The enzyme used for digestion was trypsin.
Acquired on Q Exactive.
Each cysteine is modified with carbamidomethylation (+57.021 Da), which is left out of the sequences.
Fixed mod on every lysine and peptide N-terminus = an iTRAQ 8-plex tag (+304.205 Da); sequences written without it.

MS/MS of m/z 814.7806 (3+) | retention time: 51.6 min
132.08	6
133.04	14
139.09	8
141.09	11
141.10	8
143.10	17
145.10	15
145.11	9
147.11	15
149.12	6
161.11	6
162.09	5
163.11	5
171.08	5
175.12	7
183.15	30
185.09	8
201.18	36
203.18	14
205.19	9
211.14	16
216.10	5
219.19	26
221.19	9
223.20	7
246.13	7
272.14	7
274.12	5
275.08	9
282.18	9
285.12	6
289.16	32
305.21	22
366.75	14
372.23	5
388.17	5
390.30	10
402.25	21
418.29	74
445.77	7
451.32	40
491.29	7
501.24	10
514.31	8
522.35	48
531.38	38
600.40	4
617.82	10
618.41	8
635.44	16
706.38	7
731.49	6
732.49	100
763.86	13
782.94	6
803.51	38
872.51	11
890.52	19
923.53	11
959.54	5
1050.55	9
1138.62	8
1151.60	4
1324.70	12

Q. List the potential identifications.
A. IISNASCTTNCLAPLAK - 99%

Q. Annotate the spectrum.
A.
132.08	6 ?
133.04	14 imm(C(cam))
139.09	8 ?
141.09	11 ?
141.10	8 ?
143.10	17 ?
145.10	15 ?
145.11	9 ?
147.11	15 ?
149.12	6 ?
161.11	6 ?
162.09	5 ?
163.11	5 ?
171.08	5 ?
175.12	7 ?
183.15	30 internal PL-CO
185.09	8 ?
201.18	36 ?
203.18	14 ?
205.19	9 ?
211.14	16 internal PL
216.10	5 internal TN
219.19	26 ?
221.19	9 ?
223.20	7 ?
246.13	7 internal CL-CO
272.14	7 ?
274.12	5 internal CL
275.08	9 internal NC
282.18	9 internal LAP
285.12	6 ?
289.16	32 ?
305.21	22 cleaved tag
366.75	14 y4++
372.23	5 ?
388.17	5 internal NCL
390.30	10 a1
402.25	21 ?
418.29	74 b1
445.77	7 ?
451.32	40 y1
491.29	7 ?
501.24	10 ?
514.31	8 ?
522.35	48 y2
531.38	38 b2
600.40	4 b3-H2O
617.82	10 ?
618.41	8 b3
635.44	16 y3
706.38	7 ?
731.49	6 ?
732.49	100 y4
763.86	13 ?
782.94	6 ?
803.51	38 ?
872.51	11 b6-H2O
890.52	19 b6
923.53	11 ?
959.54	5 ?
1050.55	9 b7
1138.62	8 ?
1151.60	4 b8
1324.70	12 ?

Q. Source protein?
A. Glyceraldehyde-3-phosphate dehydrogenase (GAPDH, P04406), residues 146 to 162.

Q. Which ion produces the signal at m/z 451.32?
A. The m/z 451.32 peak is y1, meaning the last residue (K), charge 1+.

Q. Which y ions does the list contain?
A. y1, y2, y3 and y4.

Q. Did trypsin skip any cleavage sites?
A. It has none.